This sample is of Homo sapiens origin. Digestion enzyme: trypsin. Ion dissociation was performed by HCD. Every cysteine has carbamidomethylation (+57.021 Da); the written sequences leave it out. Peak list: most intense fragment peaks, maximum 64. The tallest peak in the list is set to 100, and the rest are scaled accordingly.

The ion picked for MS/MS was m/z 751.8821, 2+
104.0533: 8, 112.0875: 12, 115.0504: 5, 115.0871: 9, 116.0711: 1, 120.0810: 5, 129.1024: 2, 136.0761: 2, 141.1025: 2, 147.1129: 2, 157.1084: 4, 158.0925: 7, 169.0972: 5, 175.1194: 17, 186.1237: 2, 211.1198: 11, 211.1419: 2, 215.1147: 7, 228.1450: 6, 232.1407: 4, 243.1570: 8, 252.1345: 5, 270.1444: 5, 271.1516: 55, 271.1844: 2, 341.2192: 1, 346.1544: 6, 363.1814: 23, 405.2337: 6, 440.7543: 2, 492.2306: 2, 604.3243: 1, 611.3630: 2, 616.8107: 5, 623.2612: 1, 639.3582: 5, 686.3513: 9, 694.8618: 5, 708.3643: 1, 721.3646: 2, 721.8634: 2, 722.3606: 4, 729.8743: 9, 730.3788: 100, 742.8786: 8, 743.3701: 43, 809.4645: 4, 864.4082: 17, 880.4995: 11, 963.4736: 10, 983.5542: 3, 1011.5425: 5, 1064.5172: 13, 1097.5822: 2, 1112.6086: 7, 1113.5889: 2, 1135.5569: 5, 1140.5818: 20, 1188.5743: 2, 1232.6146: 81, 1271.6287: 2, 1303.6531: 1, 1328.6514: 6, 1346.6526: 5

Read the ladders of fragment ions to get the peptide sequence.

In neutral form, the 2+ precursor at m/z 751.8821 has a mass of 1501.750 Da.

Start at 19.018 (water plus a proton) and follow the y series from the C-terminus:
y1 175.1194: +156.1016 = R
y2 232.1407: +57.0213 = G
y3 363.1814: +131.0407 = M
y5 623.2612: +260.0798 = possibly E + M (order not shown)
y ion 864.4082: +241.1470 = possibly L/I + Q (order not shown)
y ion 963.4736: +99.0654 = V
y ion 1064.5172: +101.0436 = T
y ion 1135.5569: +71.0397 = A
y ion 1232.6146: +97.0577 = P
Subtracting the last y ion from MH+: 270.14 = possibly N + R (order not shown)

The b series is read from the N-terminus and starts from a proton (1.007):
b ion 115.0504: +114.0431 = tentatively N, or G + G
b ion 271.1516: +156.1012 = R
b ion 639.3582: +368.2066 = unidentified residues
b ion 809.4645: +170.1063 = possibly A + V, or G + L/I (order not shown)
b ion 880.4995: +71.0350 = A
b ion 1011.5425: +131.0430 = M
b ion 1140.5818: +129.0393 = E
b ion 1271.6287: +131.0469 = M
b ion 1328.6514: +57.0227 = G
The last b ion falls 156.09 short of MH+ minus water, which corresponds to R

So far the sequence reads [114.0431 Da]RPATV[170.1063 Da]AMEMGR, with masses in place of the unread parts.

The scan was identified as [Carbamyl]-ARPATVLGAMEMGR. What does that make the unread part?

Gap 114.0431 -> [Carbamyl]-A (114.043)
Gap 170.1063 -> LG (170.106)
Calculated mass 1501.749 Da; observed 1501.750 Da.

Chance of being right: 99%
Fragment matches:
y1+	175.1194
y2+	232.1407
y3+	363.1814
y5+	623.2612
y8+	864.4082
y9+	963.4736
y10+	1064.5172
y11+	1135.5569
y12+	1232.6146
y12++	616.8107
y13++	694.8618
b1+	115.0504
b2+	271.1516
b6+	639.3582
b8+	809.4645
b8++	405.2337
b9+	880.4995
b9++	440.7543
b10+	1011.5425
b11+	1140.5818
b12+	1271.6287
b13+	1328.6514
y1-H2O+	157.1084
y1-NH3+	158.0925
y2-NH3+	215.1147
y3-NH3+	346.1544
y13-NH3++	686.3513
a2+	243.1570
a6+	611.3630
p-H2O++	742.8786
p-NH3++	743.3701
internal PA-CO	141.1025
internal PA	169.0972
internal PAT-H2O	252.1345
internal PAT	270.1444
internal VLGA	341.2192
Imm-M	104.0533
Imm-R-NH3	112.0875